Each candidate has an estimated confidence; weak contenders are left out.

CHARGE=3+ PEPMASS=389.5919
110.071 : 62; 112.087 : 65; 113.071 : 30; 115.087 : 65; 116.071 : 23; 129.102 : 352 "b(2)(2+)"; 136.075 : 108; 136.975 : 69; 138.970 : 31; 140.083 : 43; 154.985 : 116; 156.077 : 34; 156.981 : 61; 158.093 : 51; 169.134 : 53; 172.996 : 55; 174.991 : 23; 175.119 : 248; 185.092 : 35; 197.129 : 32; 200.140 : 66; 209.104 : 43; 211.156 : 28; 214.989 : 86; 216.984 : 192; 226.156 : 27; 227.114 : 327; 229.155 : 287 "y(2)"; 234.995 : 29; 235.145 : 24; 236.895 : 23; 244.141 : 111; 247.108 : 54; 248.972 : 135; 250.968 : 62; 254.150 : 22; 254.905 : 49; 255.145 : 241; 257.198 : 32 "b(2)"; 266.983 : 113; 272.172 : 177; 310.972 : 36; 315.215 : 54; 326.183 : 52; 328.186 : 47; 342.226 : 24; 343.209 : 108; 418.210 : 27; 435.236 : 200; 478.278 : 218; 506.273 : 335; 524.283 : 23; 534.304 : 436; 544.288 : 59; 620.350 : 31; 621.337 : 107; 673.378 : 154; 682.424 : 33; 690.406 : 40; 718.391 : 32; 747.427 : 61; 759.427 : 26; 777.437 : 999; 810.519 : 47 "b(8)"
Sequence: KKKTGPVAKPL
Reliability: moderate
Precursor neutral mass: 1165.754 Da

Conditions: Species: Caenorhabditis elegans. Recorded for this sample: strain: syp-4::ha(ie29); gfp::cosa-1(meIs8); genotype: HA-tagged SYP-4, GFP-tagged COSA-1; material: meiotic nuclei from germline; time: young adult (48 hours after L1); medium: peptone-enriched nematode growth medium with E. coli OP50; treatment: bait: anti-HA antibody (SYP-4::HA); extract: anti-HA immunoprecipitation, in-gel digestion. The digesting enzyme was chymotrypsin.